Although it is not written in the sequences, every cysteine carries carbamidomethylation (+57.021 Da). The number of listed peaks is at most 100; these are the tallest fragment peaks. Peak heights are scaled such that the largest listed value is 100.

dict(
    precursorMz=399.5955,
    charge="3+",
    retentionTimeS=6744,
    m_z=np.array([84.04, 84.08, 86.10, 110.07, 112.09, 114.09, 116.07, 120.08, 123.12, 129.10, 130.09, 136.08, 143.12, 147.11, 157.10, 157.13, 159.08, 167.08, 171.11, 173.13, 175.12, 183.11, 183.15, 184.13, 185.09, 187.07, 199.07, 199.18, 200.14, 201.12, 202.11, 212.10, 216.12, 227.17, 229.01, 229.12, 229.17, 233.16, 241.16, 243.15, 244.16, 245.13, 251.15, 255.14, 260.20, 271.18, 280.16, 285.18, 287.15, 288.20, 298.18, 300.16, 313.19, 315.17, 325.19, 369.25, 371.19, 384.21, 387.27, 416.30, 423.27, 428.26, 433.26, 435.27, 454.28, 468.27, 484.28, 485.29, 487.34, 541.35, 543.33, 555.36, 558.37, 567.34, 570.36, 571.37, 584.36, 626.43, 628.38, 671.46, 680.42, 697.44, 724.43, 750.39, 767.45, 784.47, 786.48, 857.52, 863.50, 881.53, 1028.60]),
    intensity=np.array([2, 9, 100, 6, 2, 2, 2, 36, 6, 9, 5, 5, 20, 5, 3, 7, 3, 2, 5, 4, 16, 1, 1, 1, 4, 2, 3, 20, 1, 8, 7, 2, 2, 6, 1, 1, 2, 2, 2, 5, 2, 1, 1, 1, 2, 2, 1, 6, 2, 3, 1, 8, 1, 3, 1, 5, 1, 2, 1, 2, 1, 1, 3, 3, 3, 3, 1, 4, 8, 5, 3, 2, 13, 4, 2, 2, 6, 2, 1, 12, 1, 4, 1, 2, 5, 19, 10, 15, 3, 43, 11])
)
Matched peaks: immonium L/I (86.10), a2 (199.18), y1 (175.12), y8 (857.52), y5 (558.37), y6 (671.46), y7 (786.48), immonium K-NH3 (84.08), y4 (487.34), int IAD (300.16), b2 (227.17), int LAAL (369.25), y5-NH3 (541.35), immonium R-NH3 (112.09), y3 (416.30), y5-NH3++ (271.18), y3-NH3++ (200.14), int ADLA (371.19)
Ranked matches:
  LLIADLAALKR - very likely
Mods: none; Molecular formula: C55H101N15O14; Calculated monoisotopic mass: 1195.7652 Da; Share of listed intensity explained: 42%; Source protein: cGMP-dependent protein kinase (A0A3Q0KI04); Protein positions: 368-378; Species: Schistosoma mansoni; Observed mass: 1195.765 Da

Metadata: This one is from Schistosoma mansoni. Enzyme used for proteolysis: trypsin.